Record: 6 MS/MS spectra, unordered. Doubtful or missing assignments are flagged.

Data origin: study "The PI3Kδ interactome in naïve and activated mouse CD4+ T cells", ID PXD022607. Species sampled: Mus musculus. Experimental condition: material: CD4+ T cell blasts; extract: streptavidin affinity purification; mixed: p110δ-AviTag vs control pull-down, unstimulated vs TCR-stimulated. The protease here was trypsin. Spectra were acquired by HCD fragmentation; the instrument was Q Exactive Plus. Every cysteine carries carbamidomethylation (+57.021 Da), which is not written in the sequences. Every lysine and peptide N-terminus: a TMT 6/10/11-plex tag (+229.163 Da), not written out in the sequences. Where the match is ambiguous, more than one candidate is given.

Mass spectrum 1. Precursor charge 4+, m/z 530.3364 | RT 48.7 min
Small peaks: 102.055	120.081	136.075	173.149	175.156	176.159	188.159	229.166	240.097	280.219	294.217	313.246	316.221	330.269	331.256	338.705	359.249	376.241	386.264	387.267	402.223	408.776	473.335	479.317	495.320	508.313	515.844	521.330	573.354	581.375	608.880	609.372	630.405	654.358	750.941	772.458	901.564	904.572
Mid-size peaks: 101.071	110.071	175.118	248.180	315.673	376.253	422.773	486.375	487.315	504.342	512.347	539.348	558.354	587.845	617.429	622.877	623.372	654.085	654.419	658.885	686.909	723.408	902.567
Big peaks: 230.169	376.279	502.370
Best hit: KQEIVAEKEK
Chance of being right: 30%
Other contenders: something unlisted, probability 70%
What each peak is:
m/z 376.279: y1
m/z 422.773: b3^2+
m/z 487.315: y2-H2O
m/z 101.071: imm Q
m/z 102.055: imm E
m/z 294.217: b1^2+
m/z 359.249: y1-NH3
m/z 479.317: b4^2+
m/z 581.375: y6^2+

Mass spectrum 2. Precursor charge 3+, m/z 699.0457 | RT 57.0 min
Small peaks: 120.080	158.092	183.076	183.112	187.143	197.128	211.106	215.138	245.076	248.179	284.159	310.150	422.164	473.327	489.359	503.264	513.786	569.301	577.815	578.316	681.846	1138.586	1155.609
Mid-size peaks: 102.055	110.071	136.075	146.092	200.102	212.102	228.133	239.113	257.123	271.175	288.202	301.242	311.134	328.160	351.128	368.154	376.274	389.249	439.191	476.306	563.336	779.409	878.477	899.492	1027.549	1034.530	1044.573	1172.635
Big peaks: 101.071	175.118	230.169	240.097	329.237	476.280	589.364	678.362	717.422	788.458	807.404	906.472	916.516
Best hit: unassigned

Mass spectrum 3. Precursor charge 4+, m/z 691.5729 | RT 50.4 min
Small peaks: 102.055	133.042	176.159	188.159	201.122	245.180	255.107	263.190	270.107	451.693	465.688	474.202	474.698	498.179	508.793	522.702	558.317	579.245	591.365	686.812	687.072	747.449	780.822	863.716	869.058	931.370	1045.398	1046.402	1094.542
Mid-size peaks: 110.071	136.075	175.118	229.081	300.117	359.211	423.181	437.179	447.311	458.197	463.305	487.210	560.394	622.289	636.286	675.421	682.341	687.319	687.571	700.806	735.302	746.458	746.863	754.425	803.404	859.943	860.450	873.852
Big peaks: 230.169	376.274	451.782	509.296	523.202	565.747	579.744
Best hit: no reliable match

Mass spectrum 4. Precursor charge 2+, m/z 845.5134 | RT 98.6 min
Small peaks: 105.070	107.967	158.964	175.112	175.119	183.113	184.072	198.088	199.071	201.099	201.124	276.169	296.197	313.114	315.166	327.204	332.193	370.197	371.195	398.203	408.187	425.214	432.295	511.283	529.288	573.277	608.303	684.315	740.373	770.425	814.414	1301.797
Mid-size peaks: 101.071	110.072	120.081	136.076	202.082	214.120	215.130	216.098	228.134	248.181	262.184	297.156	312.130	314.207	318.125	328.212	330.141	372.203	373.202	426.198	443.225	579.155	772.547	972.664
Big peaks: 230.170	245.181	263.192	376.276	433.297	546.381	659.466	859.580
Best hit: not identified

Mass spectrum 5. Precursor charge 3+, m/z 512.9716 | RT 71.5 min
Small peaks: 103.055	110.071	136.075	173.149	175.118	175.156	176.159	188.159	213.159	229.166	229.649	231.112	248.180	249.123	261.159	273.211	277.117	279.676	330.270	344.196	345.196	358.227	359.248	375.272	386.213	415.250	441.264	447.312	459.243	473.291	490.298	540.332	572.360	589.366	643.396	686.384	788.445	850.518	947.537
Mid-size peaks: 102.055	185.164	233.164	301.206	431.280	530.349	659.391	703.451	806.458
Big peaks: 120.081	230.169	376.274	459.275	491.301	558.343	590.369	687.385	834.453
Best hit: unknown

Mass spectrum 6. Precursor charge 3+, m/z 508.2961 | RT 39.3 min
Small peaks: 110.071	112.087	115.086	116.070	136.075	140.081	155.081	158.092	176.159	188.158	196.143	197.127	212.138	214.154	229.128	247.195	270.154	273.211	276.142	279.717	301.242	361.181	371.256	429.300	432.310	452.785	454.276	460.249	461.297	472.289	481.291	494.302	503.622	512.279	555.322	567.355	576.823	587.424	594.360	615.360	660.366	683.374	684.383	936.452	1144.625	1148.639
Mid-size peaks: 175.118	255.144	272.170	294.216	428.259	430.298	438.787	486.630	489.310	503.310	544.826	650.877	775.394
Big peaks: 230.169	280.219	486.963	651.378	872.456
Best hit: KPGYTM(+15.99)VPR
Chance of being right: 90%
Share of listed intensity explained: 52% | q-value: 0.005 | Organism: Mus musculus
What each peak is:
m/z 486.963: parent-CH4SO^3+
m/z 230.169: whole tag
m/z 872.456: y8-CH4SO
m/z 294.216: b1^2+
m/z 503.310: b5^2+
m/z 255.144: y2-NH3
m/z 175.118: y1
m/z 272.170: y2
m/z 452.785: b4^2+
m/z 587.424: b1
m/z 158.092: y1-NH3
m/z 136.075: imm Y
m/z 494.302: b5-H2O^2+
m/z 371.256: b3^2+
m/z 555.322: y5-CH4SO
m/z 576.823: b6^2+
m/z 112.087: imm R-NH3
m/z 454.276: y4-CH4SO
m/z 936.452: y8